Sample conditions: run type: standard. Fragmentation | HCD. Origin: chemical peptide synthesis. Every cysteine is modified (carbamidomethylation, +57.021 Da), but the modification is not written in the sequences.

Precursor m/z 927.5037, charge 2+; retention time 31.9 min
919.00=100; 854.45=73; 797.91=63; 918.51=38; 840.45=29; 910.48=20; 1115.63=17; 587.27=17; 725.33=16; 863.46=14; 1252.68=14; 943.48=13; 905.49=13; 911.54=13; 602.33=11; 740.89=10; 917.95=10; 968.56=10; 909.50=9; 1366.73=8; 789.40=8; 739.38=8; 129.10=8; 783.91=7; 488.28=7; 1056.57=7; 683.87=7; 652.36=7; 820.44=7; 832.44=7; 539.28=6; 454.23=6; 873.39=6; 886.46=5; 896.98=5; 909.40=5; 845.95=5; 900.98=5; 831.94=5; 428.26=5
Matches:
1. TLGRLQELGFHNNNIK (prob. 99%)
Modifications: none
Chemical formula: C81H132N26O24
Calculated mass: 1852.9908 Da
Cleavages seen: 11 of 15
Observed mass: 1852.993 Da
Ion assignments: 919.00 = p-NH3^2, 854.45 = b15^2, 797.91 = b14^2, 918.51 = p-H2O^2, 1115.63 = b10, 1252.68 = b11, 943.48 = y8, 911.54 = b8, 602.33 = y5, 740.89 = b13^2, 968.56 = b9, 1366.73 = b12, 789.40 = b14-NH3^2, 739.38 = y6, 129.10 = y1-H2O, 488.28 = y4, 1056.57 = y9, 683.87 = b12^2, 820.44 = y14^2, 886.46 = y7, 845.95 = b15-NH3^2, 428.26 = b4